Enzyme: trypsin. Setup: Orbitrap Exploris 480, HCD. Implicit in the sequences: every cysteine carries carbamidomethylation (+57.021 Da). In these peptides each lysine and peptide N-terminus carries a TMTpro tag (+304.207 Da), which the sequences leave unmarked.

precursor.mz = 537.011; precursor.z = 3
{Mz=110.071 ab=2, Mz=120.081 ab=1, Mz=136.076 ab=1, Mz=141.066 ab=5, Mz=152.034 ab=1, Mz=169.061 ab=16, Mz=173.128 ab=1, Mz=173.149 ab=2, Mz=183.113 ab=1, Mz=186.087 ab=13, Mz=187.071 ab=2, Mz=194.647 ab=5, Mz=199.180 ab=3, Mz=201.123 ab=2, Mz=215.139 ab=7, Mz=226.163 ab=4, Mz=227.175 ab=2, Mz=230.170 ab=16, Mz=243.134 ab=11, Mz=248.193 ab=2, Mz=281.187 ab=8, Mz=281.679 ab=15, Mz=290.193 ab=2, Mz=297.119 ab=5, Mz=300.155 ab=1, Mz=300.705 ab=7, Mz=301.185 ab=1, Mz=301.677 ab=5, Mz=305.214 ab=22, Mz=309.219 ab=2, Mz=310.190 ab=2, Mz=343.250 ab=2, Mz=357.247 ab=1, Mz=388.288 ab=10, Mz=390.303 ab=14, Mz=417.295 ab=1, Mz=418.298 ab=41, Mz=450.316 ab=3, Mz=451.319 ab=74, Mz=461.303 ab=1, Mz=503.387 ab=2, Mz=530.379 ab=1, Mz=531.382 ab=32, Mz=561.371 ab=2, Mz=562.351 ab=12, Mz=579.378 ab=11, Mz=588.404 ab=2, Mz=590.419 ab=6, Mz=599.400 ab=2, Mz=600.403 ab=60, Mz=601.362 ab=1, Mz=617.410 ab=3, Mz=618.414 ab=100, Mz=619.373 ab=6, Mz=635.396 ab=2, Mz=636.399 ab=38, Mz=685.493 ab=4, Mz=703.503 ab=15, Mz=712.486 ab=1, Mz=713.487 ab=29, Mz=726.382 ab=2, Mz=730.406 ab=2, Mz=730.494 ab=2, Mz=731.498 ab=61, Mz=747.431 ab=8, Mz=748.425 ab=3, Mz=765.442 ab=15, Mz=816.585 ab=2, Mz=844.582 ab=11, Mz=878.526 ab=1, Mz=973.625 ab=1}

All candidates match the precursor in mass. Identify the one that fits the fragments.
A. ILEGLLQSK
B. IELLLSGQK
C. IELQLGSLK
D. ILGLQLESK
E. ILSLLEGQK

E fits best. Matching the b and y ions to the spectrum gives 4 for A, 7 for B, 3 for C, 5 for D and 13 for E.

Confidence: 99%
Fragment matches: y1 (451.319), y1++ (226.163), y2 (579.378), y2++ (290.193), y3 (636.399), y4 (765.442), y5 (878.526), b1 (418.298), b2 (531.382), b3 (618.414), b4 (731.498), b5 (844.582), b6 (973.625), y2-H2O (561.371), y2-NH3 (562.351), y2-NH3++ (281.679), y3-NH3 (619.373), y3-NH3++ (310.190), y4-H2O (747.431), b3-H2O (600.403), b4-H2O (713.487), a1 (390.303), a2 (503.387), a3 (590.419), a4 (703.503), a5 (816.585), int(EG-H2O) (169.061), int(LS-CO) (173.128), int(LS-H2O) (183.113), int(GQ) (186.087), int(EG) (187.071), int(LL-CO) (199.180), int(LS) (201.123), int(LE-CO) (215.139), int(LL) (227.175), int(LE) (243.134), int(LEG) (300.155), intact tag (305.214)